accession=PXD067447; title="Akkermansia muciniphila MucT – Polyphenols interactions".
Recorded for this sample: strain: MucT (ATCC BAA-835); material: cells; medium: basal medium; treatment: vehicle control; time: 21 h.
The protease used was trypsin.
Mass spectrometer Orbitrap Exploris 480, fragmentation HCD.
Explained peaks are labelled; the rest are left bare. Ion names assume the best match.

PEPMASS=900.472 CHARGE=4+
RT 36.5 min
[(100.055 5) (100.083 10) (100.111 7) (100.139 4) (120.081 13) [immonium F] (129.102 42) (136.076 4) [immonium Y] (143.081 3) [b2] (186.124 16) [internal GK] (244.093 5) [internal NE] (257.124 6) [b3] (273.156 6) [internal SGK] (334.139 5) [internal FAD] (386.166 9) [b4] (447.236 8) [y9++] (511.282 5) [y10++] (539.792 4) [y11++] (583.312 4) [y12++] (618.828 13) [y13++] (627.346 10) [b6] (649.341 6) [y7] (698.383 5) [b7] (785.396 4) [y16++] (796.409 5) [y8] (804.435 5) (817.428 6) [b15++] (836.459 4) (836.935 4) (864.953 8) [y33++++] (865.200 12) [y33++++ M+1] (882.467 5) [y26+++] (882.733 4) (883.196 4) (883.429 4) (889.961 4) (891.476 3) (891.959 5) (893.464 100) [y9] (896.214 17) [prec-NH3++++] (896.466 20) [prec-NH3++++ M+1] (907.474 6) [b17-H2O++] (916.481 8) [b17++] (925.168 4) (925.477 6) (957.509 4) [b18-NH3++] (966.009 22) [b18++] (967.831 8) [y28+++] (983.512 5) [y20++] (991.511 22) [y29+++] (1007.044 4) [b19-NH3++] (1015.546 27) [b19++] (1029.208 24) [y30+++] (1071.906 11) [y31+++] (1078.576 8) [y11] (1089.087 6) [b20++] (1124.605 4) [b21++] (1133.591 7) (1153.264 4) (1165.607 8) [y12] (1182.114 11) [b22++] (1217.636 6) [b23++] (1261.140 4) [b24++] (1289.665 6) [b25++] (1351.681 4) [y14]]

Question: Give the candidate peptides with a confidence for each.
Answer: AANEKLAQQYGVRGFPTVVFADASGKPFGGFVGGR
Certainty: 99%